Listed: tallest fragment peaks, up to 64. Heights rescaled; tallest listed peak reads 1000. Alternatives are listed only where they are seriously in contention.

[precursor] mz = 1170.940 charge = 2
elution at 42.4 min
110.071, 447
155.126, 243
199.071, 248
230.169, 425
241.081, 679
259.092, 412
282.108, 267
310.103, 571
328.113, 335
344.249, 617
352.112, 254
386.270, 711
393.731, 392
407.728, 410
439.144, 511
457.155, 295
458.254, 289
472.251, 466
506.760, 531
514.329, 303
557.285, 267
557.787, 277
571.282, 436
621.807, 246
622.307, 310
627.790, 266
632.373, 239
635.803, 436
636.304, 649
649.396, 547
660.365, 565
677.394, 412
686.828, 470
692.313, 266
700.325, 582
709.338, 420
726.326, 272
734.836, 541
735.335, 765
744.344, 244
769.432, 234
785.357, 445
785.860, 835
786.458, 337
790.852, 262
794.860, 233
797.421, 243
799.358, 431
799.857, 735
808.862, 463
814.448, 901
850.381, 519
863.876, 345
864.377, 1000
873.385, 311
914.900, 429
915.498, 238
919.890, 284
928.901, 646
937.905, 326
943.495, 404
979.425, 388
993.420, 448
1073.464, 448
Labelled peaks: 386.270 -> b1; 514.329 -> b2; 677.394 -> b3; 814.448 -> b4; 943.495 -> b5; 660.365 -> b3-17; 797.421 -> b4-17; 635.803 -> b8-98(2+); 700.325 -> b9-98(2+); 649.396 -> a3; 786.458 -> a4; 915.498 -> a5; 110.071 -> imm(H); 230.169 -> cleaved tag; 636.304 -> b8-98(2+) iso1
Suggested sequence: (+229.16)-RQYHES(+79.97)EEES(+79.97)EEEEAA - 90%
Chemical formula: C86[13C]4H136N23[15N]O45P2
Share of listed intensity explained: 26%
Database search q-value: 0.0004
Protein: Probable RNA-binding protein EIF1AD (EIF1AD, Q8N9N8)
Species: Homo sapiens
Observed mass: 2339.865 Da
Order taken from the database: S6-A16

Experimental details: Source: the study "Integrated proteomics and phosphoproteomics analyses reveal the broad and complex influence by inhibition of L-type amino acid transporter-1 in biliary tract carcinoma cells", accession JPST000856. The sample was obtained from Homo sapiens. Proteolysis was carried out with trypsin. Source instrument: Q Exactive.